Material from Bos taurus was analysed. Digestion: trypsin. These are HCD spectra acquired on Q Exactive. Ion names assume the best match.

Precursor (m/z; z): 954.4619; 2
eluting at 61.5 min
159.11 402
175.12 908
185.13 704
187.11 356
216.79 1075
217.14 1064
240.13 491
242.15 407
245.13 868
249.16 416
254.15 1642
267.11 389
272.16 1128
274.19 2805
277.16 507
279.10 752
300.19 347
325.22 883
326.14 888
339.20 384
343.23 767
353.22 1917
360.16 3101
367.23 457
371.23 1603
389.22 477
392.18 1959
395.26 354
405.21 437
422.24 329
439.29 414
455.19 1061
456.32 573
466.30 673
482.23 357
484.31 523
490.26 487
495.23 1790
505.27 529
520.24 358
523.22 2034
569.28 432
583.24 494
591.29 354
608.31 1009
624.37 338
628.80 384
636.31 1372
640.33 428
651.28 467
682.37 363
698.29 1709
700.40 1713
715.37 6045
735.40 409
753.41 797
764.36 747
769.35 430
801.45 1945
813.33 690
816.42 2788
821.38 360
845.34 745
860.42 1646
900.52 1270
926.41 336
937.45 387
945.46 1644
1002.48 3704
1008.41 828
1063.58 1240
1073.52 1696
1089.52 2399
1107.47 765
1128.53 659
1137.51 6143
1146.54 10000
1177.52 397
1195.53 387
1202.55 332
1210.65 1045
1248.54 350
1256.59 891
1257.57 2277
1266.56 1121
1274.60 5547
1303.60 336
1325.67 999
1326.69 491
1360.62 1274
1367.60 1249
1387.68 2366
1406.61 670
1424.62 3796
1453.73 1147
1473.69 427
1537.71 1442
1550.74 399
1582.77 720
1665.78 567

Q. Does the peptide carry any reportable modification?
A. No.

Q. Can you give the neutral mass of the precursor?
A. Subtract 1.00728 from the m/z and multiply the result by 2: 1906.909 Da.

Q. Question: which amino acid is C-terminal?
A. The residue is arginine (R).

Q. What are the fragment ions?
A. 274.19 = y2 | 801.45 = y7 | 700.40 = y6 | 860.42 = y14²⁺ | 945.46 = precursor-H2O²⁺ | 900.52 = y8 | 1063.58 = y9 | 1453.73 = y12 | 455.19 = b4 | 1210.65 = y10 | 1325.67 = y11 | 175.12 = y1 | 326.14 = b3 | 1008.41 = b8 | 1107.47 = b9 | 845.34 = b7 | 1582.77 = y13 | 583.24 = b5

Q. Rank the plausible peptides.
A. STHEQDFYVTPETVVR, 99%
Likely also present: MLDYLQGSGETPQTDVR/2 at m/z 955.45, with 245.13 = b2 | 360.16 = b3 | 389.22 = y3 | 490.26 = y4 | 523.22 = b4 | 636.31 = b5 | 715.37 = y6 | 764.36 = b6 | 816.42 = y7 | 821.38 = b7 | 1002.48 = y9 | 1089.52 = y10 | 1146.54 = y11 | 1195.53 = b11 | 1274.60 = y12 | 1387.68 = y13 | 1550.74 = y14 | 1665.78 = y15